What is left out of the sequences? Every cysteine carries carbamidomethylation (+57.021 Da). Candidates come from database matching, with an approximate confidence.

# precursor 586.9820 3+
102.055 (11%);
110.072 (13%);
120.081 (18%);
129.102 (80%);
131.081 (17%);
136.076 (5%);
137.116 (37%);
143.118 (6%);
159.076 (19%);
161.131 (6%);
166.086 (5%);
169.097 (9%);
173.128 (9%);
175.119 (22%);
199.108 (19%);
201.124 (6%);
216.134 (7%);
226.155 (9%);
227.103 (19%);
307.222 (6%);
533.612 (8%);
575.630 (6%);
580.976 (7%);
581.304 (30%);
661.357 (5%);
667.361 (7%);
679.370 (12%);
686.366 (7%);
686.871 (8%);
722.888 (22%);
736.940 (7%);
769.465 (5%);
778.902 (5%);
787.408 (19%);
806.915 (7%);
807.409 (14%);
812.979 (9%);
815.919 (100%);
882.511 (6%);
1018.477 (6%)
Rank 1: KGESGQSWPRLTKER, probability 0.90
Modifications: none | Organism: Homo sapiens | Observed mass: 1757.924 Da | Order not fixed by the main ion series: G5-E14
Peak annotations: [(175.119, "y1"), (679.370, "y11++"), (722.888, "y12++"), (787.408, "y13++"), (815.919, "y14++"), (882.511, "y7-NH3"), (778.902, "y13-NH3++"), (806.915, "y14-H2O++"), (807.409, "y14-NH3++"), (169.097, "b2-NH3"), (580.976, "p-H2O+++"), (581.304, "p-NH3+++"), (102.055, "Imm-E")]

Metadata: Sample organism: Homo sapiens. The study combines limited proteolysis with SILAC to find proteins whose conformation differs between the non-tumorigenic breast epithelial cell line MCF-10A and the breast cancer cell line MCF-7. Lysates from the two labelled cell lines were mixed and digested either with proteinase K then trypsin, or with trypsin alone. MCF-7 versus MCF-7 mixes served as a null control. Conditions of this sample: material: cell lysate; method: SILAC, Q Exactive; silac pair: MCF-10A vs MCF-7. The proteins had been digested by trypsin. Fragment ions were generated by HCD.